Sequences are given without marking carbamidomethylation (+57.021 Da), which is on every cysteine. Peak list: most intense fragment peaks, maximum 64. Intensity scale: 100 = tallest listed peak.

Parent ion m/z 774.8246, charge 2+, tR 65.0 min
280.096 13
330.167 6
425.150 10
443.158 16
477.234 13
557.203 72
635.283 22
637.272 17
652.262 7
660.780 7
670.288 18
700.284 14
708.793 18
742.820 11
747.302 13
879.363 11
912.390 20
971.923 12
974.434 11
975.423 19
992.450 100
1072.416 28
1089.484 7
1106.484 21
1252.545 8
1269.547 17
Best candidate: TDLFCQNINYM(+15.99)N (high, 99%)
Mods: oxidation on M11
Formula: C65H97N17O23S2
Theoretical neutral mass: 1547.6385 Da
Precursor mass error: -2.5 ppm
Matched intensity: 82%
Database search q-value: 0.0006
From protein: Merozoite surface protein MSA180 (PF3D7_1014100, Q8IJQ4)
Location: 1121-1132
Protein's organism: Plasmodium falciparum
Residues whose order the peaks leave open: T1-L3, Q6-N7, M11-N12
Fragment assignments: b8+ at 992.450, y4+ at 557.203, y8+ at 1072.416, b9+ at 1106.484, y7+ at 912.390, b8-NH3+ at 975.423, y5+ at 670.288, b5+ at 637.272, b10+ at 1269.547, y3+ at 443.158, b4+ at 477.234, y2+ at 280.096, b6-H2O+ at 747.302, b7+ at 879.363, b8-H2O+ at 974.434, y3-H2O+ at 425.150, b10-NH3+ at 1252.545, b9-NH3+ at 1089.484, b3+ at 330.167

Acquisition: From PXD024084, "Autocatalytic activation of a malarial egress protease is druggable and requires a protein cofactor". Sample organism: Plasmodium falciparum 3D7. Sample details: material: schizonts (in human erythrocytes); extract: anti-HA immunoprecipitate, SDS-PAGE gel band; fraction: gel band I. Digested with trypsin. MS/MS on Orbitrap Fusion Lumos, fragmentation by CID.